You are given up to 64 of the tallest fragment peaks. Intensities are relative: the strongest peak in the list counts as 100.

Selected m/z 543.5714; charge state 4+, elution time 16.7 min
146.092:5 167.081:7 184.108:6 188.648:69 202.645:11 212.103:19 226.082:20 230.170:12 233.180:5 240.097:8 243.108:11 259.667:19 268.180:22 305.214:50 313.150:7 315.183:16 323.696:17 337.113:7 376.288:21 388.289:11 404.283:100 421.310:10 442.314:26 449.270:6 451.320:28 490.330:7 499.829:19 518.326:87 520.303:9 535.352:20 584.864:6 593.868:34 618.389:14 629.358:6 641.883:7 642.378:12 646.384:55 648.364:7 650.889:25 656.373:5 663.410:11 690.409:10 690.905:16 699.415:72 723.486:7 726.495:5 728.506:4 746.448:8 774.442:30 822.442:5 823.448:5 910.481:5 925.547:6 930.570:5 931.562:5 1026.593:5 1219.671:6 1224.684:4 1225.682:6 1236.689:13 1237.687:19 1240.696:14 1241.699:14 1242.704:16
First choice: [+304.2071]-VNQQPNTSDK[+304.2071]K[+304.2071] (99%)
Mods: a TMTpro tag on the N-terminus, a TMTpro tag on K10 and a TMTpro tag on K11
Formula: C75[13C]21H162N20[15N]6O29
Precursor error: +1.7 ppm
Explained intensity: 60%
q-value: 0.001
From protein: Ubiquitin carboxyl-terminal hydrolase 14 (USP14, P54578)
Protein positions: 382-392
Order not fixed by the main ion series: T7-S8
Fragment matches: PN-CO internal = 184.108; PN internal = 212.103; NQ internal = 243.108; tag ion = 305.214; PNT internal = 313.150; a(1) = 376.288; b(1) = 404.283; y(2)++ = 442.314; y(1) = 451.320; a(2) = 490.330; y(3)++ = 499.829; b(2) = 518.326; y(5)-H2O++ = 584.864; y(5)++ = 593.868; a(3) = 618.389; b(3)-NH3 = 629.358; y(6)-H2O++ = 641.883; y(6)-NH3++ = 642.378; b(3) = 646.384; y(6)++ = 650.889; y(7)-H2O++ = 690.409; y(7)-NH3++ = 690.905; y(7)++ = 699.415; a(4) = 746.448; b(4) = 774.442

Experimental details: organism=Homo sapiens. The sample: material: cells. The digesting enzyme was trypsin. The data were collected using HCD fragmentation.